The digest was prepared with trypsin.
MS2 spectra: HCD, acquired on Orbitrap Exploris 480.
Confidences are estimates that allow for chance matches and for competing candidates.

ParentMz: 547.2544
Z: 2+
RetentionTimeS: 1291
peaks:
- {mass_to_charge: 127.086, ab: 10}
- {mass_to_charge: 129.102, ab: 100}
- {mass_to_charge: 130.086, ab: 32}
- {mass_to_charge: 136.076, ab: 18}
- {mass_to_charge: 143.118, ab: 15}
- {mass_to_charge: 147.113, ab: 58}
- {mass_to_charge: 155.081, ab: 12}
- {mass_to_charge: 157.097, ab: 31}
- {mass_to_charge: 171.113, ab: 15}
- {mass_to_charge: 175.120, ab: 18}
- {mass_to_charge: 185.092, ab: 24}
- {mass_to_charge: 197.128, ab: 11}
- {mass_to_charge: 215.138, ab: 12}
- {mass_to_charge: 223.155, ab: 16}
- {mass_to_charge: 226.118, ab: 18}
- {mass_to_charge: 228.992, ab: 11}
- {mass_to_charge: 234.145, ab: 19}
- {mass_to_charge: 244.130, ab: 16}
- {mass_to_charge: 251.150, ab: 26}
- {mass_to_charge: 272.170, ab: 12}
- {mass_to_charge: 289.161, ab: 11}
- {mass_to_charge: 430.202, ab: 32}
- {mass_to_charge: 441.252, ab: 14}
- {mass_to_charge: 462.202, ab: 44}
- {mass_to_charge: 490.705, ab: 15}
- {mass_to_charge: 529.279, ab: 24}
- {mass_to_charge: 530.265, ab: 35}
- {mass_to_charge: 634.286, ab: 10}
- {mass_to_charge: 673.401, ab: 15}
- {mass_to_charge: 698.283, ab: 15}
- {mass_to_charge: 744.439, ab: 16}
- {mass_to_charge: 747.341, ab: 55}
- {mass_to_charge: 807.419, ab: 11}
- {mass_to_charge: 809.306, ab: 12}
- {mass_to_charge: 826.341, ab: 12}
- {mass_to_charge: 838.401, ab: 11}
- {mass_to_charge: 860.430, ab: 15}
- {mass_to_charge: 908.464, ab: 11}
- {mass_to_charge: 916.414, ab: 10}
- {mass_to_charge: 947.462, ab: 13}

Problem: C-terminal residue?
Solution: The residue is lysine (K).

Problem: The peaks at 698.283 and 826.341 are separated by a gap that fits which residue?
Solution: With a residue mass of 128.059, glutamine (Q) matches the gap of 128.058.

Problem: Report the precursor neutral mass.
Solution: Computed: 1092.494 Da. Method: (m/z − 1.00728) × 2.

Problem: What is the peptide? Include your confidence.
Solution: LGPQEM[+15.9949]M[+15.9949]QK [high]

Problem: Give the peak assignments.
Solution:
147.11 y1
698.28 y5
826.34 y6
462.20 y7^2+
490.71 y8^2+
171.11 b2
129.10 y1-H2O
130.09 y1-NH3
634.29 y5-CH4SO
809.31 y6-NH3
430.20 y7-CH4SO^2+
916.41 y8-CH4SO
143.12 a2

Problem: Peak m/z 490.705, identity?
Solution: The peak at m/z 490.705 is assigned to y8^2+, which represents the last 8 residues (GPQEMMQK), charge 2+.

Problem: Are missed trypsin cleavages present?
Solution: It has none.

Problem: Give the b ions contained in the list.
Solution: b2.

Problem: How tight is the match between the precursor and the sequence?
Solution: Theory gives m/z 547.2545; the error is then -0.1 ppm.